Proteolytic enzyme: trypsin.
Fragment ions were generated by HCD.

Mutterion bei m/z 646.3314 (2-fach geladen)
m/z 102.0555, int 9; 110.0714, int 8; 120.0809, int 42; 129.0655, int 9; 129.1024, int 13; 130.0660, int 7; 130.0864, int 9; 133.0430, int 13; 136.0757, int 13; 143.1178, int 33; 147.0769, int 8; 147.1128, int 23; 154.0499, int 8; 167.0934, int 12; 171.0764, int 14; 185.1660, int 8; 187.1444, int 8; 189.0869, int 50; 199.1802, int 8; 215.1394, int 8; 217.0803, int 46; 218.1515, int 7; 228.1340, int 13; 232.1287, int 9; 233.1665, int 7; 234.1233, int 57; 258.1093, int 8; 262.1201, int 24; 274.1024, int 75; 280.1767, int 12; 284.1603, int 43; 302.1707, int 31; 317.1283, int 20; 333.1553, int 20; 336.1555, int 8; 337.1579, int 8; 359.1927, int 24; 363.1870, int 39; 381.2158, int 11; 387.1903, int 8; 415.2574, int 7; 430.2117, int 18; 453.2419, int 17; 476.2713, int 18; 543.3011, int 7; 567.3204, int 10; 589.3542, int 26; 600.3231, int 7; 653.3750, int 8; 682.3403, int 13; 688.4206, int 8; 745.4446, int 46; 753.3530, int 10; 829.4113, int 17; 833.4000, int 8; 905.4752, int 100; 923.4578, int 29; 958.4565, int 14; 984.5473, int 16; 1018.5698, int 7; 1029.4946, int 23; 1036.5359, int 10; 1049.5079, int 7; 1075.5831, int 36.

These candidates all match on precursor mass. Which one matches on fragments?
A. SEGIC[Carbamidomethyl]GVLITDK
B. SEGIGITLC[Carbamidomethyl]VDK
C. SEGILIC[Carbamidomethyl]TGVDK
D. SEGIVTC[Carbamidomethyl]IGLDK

The answer is A, SEGIC[Carbamidomethyl]GVLITDK. The b and y ions that match come to 12 for A, 8 for B, 8 for C and 8 for D.

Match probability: 0.99
Explained peaks:
immonium E	102.0555
y1-H2O	129.1024
y1-NH3	130.0864
immonium C(cam)	133.0430
y1	147.1128
internal-IT-CO	187.1444
a2	189.0869
internal-IT	215.1394
b2	217.0803
b3	274.1024
internal-C[Carbamidomethyl]GV	317.1283
a4	359.1927
y3	363.1870
b4	387.1903
internal-IC[Carbamidomethyl]GV	430.2117
y8²⁺	453.2419
y4	476.2713
y5	589.3542
y6	688.4206
y7	745.4446
y8	905.4752
y10	1075.5831